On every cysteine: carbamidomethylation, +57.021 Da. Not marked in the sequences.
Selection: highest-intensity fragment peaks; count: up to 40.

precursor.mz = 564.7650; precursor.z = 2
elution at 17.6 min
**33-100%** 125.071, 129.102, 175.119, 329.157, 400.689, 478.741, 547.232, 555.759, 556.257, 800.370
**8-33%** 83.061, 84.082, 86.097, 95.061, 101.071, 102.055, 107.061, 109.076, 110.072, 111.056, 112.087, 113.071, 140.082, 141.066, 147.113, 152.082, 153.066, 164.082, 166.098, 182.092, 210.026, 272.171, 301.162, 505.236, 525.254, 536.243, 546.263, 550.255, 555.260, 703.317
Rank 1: GDRPPCSPSR (confidence 0.99)
Calculated mass: 1127.5142 Da
Error: +1.1 ppm
Bonds covered: 4 of 9
From protein: Polypyrimidine tract-binding protein 3 (Ptbp3, Q8BHD7)
Residues: 21-30
Neutral mass: 1127.515 Da
Order not fixed by the main ion series: G1-D2, P5-S9
Assigned peaks:
ion	m/z
imm(R-NH3)	112.09
y(1)	175.12
a(3)	301.16
b(3)	329.16
y(7)++	400.69
y(8)++	478.74
prec-H2O++	555.76
prec-NH3++	556.26
y(6)	703.32
y(7)	800.37

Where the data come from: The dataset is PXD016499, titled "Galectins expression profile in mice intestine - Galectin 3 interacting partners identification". Sample organism: Mus musculus. Conditions of this sample: strain: C57BL/6; material: jejunum enterocytes. The digesting enzyme was trypsin. The method of fragmentation was HCD.